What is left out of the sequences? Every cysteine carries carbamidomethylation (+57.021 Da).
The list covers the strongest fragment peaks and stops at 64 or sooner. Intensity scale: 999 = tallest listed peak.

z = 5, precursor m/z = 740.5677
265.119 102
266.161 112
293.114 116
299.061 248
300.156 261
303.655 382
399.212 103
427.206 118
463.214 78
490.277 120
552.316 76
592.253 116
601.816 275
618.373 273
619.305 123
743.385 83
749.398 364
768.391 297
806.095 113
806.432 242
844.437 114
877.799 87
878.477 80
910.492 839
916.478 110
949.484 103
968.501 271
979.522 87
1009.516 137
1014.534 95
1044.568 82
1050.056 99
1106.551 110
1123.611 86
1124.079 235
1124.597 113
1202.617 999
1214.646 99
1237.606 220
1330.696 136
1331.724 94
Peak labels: y4 = 552.316, y6 +SE = 768.391, y8 +SI = 968.501, y10 +PH = 1202.617, y10²⁺ = 601.816, y11 +K = 1330.696, y16²⁺ = 910.492, y18²⁺ +AH = 1014.534, y19²⁺ +A = 1050.056, y20²⁺ +F = 1123.611, y20³⁺ = 749.398, y22³⁺ +GI = 806.095, y23³⁺ +D = 844.437, y26³⁺ +TDV = 949.484, b3 +ADL = 300.156, b4 +Y = 463.214, b5 +E = 592.253, int(TY) = 265.119, int(HK) = 266.161, int(YE) = 293.114, int(FAAH) = 427.206, int(PGVVH) = 490.277, int(PGVVHK) = 618.373, y22³⁺ M+1 = 806.432
Ranked matches:
* ADLYENFTDVDGIFAAHPGVVHKPHSISELTYR (strong)
Mods: none
Calculated monoisotopic mass: 3697.8165 Da
Backbone bonds with an ion: 15 of 32
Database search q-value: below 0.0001
Organism: Streptococcus mutans

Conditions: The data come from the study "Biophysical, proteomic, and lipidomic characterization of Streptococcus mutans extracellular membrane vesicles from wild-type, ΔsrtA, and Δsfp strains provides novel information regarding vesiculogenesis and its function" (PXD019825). Organism of origin: Streptococcus mutans serotype C. The sample: material: cytoplasmic membrane; medium: Terleckyj defined medium; genotype: wild type. Proteolysis was carried out with trypsin. Acquired on Q Exactive HF.